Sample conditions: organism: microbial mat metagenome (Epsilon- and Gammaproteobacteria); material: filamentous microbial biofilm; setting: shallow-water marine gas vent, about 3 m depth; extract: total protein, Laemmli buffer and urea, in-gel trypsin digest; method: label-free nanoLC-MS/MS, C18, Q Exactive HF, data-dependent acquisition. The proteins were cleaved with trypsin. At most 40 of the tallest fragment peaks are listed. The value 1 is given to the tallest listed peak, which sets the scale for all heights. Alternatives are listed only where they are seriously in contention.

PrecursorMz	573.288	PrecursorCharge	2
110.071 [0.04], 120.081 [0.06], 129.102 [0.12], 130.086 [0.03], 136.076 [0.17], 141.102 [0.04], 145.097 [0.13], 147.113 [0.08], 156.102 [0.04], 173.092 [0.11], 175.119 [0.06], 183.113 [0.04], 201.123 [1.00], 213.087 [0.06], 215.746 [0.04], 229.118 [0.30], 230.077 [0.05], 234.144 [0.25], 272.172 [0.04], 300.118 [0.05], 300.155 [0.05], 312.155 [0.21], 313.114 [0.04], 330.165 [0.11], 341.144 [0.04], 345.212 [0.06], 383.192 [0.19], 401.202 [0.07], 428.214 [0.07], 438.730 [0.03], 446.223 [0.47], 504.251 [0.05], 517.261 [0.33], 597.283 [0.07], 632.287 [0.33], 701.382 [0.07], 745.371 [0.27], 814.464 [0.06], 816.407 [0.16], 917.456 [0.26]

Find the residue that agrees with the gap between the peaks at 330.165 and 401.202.
Spacing 71.037 -> alanine (A), residue mass 71.037.

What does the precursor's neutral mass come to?
1144.561 Da, obtained as 2 × (m/z − 1.00728).

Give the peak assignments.
147.11 = y1 +K; 234.14 = y2 +S; 446.22 = y4 +PD; 517.26 = y5 +A; 632.29 = y6 +D; 745.37 = y7 +I; 816.41 = y8 +A; 917.46 = y9 +T; 229.12 = b2 +DI; 330.17 = b3 +T; 401.20 = b4 +A; 129.10 = y1-H2O; 130.09 = y1-NH3; 428.21 = y4-H2O; 312.16 = b3-H2O; 383.19 = b4-H2O; 201.12 = a2; 145.10 = internal TA-CO; 173.09 = internal TA; 213.09 = internal PD; 300.12 = internal PDS; 300.16 = internal AID

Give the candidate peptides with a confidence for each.
1) DITAIDAPDSK (prob. 0.99)

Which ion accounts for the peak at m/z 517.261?
Identity of m/z 517.261: y5 - the last 5 residues (APDSK), charge 1+.